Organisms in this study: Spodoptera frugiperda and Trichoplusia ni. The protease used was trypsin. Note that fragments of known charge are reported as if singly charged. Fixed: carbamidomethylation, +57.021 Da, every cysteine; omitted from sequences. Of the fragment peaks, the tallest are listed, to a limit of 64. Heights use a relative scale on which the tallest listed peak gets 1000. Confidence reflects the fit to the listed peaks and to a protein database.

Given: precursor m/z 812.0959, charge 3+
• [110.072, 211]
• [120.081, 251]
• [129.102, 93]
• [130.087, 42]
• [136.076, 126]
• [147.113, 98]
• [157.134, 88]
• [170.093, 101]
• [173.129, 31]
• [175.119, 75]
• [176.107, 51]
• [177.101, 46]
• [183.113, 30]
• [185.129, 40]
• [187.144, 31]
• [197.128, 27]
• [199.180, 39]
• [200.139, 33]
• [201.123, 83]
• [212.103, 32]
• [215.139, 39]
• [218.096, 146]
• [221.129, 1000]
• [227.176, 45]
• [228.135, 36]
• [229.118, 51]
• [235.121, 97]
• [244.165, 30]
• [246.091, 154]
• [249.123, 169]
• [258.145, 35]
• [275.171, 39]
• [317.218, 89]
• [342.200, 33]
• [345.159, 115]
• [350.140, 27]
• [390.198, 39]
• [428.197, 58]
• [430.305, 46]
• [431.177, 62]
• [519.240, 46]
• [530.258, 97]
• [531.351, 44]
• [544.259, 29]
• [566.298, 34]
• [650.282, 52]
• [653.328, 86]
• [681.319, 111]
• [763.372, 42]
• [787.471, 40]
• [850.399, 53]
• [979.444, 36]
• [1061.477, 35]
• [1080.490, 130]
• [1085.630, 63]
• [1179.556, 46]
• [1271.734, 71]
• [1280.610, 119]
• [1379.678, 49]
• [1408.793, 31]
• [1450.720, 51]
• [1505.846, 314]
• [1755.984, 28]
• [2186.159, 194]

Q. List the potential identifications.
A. TFSDLDLHPHSVANLQQTLGLK
Confidence: almost certain, 99%

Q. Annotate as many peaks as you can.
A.
| m/z | ion |
|---|---|
| 221.129 | a2 |
| 1505.846 | y14 |
| 120.081 | imm(F) |
| 110.072 | imm(H) |
| 2186.159 | y20 |
| 249.123 | b2 |
| 147.113 | y1 |
| 235.121 | HP internal |
| 129.102 | y1-H2O |
| 317.218 | y3 |
| 201.123 | DL-CO internal |
| 1271.734 | y12 |
| 1085.630 | y10 |
| 431.177 | SDLD internal |
| 229.118 | DL internal |
| 430.305 | y4 |
| 531.351 | y5 |
| 130.087 | y1-NH3 |
| 787.471 | y7 |
| 215.139 | TL internal |
| 228.135 | NL internal |
| 258.145 | SVA internal |
| 342.200 | LDL internal |
| 200.139 | NL-CO internal |
| 187.144 | TL-CO internal |
| 1408.793 | y13 |
| 1755.984 | y16 |
| 197.128 | TL-H2O internal |

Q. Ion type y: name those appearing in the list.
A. y1, y3, y4, y5, y7, y10, y12, y13, y14, y16 and y20.

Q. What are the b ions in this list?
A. b2.

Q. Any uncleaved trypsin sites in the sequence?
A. No, none.